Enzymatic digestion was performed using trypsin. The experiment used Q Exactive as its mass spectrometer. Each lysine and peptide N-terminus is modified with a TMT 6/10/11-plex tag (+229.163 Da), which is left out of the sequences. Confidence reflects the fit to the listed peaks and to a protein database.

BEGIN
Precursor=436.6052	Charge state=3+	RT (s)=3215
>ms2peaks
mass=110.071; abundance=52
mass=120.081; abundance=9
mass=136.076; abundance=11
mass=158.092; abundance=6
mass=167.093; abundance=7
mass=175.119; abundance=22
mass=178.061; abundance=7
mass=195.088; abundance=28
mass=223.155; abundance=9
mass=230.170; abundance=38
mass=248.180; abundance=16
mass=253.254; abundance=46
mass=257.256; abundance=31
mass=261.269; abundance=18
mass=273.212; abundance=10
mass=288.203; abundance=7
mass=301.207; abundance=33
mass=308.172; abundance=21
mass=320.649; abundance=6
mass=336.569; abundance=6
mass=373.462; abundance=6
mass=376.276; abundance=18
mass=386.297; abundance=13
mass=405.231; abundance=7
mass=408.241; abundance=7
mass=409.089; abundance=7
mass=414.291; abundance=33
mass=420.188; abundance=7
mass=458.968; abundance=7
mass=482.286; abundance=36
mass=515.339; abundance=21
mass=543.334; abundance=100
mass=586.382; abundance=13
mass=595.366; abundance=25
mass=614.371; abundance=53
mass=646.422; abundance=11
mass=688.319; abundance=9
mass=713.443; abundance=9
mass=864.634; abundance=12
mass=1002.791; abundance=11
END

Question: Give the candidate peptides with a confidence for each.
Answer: ALEAVIGHLR (0.99)

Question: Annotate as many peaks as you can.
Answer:
110.071 → immonium H
158.092 → y1-NH3
167.093 → int(GH-CO)
175.119 → y1
195.088 → int(GH)
230.170 → cleaved tag
273.212 → a1
288.203 → y2
301.207 → b1
308.172 → int(IGH)
386.297 → a2
414.291 → b2
482.286 → y4
515.339 → a3
543.334 → b3
595.366 → y5
614.371 → b4
713.443 → b5

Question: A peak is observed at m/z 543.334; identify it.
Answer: What appears at m/z 543.334 is b3, namely the first 3 residues (ALE), charge 1+.

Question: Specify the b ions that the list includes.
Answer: b1, b2, b3, b4 and b5.

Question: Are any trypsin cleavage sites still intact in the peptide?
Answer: The peptide contains none.

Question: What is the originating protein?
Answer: K Homology domain-containing protein (KIW84_013976, A0A9D5BLY4, Pisum sativum), residues 300 to 309.